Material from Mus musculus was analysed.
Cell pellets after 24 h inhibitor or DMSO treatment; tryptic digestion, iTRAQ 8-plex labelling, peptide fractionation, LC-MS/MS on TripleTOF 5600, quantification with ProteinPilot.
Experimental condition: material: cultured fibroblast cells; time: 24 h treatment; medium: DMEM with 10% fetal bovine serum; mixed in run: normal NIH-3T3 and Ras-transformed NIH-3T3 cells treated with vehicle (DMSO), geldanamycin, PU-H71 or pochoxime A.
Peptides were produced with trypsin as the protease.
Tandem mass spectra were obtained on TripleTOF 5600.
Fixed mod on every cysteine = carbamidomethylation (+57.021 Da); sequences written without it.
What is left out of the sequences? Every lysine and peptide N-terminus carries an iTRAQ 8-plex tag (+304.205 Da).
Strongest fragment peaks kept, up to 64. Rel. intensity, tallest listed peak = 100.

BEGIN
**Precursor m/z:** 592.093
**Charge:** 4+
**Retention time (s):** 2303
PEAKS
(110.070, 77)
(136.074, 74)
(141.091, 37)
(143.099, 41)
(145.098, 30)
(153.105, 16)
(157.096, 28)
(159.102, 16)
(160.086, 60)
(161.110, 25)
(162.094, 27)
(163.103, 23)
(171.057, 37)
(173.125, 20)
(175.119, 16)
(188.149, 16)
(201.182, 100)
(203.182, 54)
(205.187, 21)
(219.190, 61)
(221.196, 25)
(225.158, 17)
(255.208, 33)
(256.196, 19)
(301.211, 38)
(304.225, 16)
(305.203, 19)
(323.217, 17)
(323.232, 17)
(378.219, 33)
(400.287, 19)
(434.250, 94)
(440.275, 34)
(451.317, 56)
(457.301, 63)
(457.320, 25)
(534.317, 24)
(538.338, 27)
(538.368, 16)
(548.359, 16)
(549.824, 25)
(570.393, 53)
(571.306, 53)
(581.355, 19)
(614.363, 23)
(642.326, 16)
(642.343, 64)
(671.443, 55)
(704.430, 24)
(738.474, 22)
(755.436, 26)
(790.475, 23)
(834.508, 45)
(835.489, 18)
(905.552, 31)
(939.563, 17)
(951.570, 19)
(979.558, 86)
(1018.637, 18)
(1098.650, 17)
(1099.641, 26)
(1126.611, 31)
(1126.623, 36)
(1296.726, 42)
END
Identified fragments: 451.317 is y1 +K; 738.474 is y4 +SLS; 979.558 is b7; 1126.623 is b8 +F; 1296.726 is b10 +IG; 704.430 is b3-NH3; 951.570 is a7; 136.074 is immonium Y
Peptide matches:
* RFLGSGGFIGYAPSLSK (fairly confident)
Chemical formula: C96[13C]14H173N27[15N]2O28
Theoretical neutral mass: 2364.3415 Da
Matched intensity: 17%
Cleavages seen: 5 of 16
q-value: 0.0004
Order not shown by the fragments: R1-G7, I9-G10, Y11-P13, S14-S16